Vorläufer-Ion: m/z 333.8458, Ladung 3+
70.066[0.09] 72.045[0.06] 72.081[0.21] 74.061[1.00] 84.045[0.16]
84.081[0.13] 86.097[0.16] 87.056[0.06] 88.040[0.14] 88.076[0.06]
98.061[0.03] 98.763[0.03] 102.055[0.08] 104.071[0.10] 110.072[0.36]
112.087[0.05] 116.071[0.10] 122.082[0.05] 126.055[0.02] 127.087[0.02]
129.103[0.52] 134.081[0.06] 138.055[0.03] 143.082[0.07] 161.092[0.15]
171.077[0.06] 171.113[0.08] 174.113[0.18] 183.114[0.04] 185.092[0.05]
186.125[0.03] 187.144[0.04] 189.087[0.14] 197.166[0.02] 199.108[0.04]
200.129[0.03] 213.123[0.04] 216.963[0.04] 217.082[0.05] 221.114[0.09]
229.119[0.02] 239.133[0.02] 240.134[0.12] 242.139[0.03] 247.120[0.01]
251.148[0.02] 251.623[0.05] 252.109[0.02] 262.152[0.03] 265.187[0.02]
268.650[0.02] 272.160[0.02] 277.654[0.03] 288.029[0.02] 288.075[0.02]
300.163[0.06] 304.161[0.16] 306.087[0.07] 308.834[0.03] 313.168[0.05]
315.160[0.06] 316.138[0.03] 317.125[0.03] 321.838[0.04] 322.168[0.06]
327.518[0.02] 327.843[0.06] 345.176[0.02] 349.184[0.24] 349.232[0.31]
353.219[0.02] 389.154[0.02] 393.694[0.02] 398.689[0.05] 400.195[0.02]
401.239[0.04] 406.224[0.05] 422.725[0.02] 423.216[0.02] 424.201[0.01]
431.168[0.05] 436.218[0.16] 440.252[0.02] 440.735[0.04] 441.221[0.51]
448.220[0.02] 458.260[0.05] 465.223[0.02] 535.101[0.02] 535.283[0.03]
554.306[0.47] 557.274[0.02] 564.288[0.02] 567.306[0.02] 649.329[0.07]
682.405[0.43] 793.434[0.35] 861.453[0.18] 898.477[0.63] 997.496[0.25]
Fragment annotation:
mz,ion
304.161,y2 +ER
441.221,y3 +H
221.114,y3++
554.306,y4 +I
277.654,y4++
682.405,y5 +K
406.224,y6++ +E
898.477,y7 +S
300.163,y7+++
189.087,b2 +TS
268.650,y4-H2O++
793.434,y6-H2O
440.735,y7-H2O++
171.077,b2-H2O
74.061,a1
161.092,a2
327.843,precursor-H2O+++
217.082,int(SE)
345.176,int(SEK)
458.260,int(SEKI)
84.045,imm(E-H2O)
84.081,imm(K-NH3)
86.097,imm(L/I)
102.055,imm(E)
110.072,imm(H)
112.087,imm(R-NH3)
Peptide call: TSEKIHER, probability 99%
Modified residues: none | Elemental formula: C41H70N14O15 | Calculated mass: 998.5145 Da | Explained intensity: 53% | Backbone bonds with an ion: 6 of 7 | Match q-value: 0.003 | Source protein: Protein SSX2 (SSX2, Q16385) | Residues: 147-154 | Protein's organism: Homo sapiens | Observed mass: 998.516 Da

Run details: Sample source (organism): Homo sapiens. The sample: extract: MHC class I immunoprecipitated peptides. The analysis was done without digesting the sample with a protease. Instrument used: orbitrap.